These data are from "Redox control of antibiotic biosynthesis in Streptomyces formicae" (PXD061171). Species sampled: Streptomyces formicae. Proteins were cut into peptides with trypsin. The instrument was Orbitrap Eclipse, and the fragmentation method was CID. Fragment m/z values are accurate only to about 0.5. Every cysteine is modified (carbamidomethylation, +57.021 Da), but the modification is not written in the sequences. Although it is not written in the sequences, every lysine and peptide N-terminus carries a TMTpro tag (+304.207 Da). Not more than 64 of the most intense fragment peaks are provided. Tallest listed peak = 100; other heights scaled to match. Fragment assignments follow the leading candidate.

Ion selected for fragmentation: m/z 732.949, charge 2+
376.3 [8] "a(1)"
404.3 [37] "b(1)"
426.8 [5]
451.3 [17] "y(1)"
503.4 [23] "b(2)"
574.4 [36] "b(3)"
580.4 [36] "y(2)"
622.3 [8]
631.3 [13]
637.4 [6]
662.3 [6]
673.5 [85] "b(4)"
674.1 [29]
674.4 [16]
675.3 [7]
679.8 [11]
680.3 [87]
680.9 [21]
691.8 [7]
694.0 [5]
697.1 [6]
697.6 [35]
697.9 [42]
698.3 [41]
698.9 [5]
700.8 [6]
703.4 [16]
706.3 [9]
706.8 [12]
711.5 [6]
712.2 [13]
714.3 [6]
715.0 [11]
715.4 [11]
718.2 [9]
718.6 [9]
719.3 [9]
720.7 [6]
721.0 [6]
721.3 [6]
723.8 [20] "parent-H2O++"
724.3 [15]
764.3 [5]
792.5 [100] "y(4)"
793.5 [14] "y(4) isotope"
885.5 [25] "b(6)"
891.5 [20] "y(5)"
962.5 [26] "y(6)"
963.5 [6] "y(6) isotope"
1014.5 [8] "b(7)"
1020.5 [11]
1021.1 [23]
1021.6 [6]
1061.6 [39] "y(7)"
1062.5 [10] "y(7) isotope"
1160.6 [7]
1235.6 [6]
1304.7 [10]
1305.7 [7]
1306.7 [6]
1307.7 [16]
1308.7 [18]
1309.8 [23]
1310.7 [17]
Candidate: VVAVPDEK (firm)
Chemical formula: C54[13C]14H115N11[15N]4O19; Monoisotopic mass: 1463.8845 Da; Matched intensity: 44%; Backbone bonds with an ion: 6 of 7; Specificity: one end was not made by the enzyme; Residues the ladder does not order: P5-D6